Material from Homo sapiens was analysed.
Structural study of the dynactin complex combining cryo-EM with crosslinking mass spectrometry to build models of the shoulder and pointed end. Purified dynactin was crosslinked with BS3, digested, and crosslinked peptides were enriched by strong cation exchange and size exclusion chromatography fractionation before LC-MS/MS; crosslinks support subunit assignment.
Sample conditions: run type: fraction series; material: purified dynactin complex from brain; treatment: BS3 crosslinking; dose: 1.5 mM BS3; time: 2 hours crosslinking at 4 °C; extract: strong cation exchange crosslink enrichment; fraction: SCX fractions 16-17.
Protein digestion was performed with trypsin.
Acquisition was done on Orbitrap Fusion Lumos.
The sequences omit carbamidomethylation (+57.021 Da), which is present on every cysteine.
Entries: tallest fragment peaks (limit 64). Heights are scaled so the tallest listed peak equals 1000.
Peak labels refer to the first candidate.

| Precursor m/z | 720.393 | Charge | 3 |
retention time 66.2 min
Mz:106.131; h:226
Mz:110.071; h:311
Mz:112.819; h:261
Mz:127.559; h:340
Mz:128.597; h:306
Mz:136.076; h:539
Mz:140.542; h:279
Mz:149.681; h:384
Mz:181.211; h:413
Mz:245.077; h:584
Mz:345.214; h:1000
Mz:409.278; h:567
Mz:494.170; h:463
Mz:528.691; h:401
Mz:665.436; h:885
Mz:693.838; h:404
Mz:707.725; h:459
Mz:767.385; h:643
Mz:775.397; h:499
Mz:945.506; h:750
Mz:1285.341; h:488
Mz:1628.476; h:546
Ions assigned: 345.214: y3 +PTK, 775.397: y7, 945.506: y9 +GL, 665.436: b6, 409.278: int(PVIV), 136.076: immonium Y
Likeliest peptide: KQPVIVPM[+15.9949]YAAGLGMLEPTK
Posterior probability: 60%
Other possibilities: anything else 40%
Neutral mass: 2158.157 Da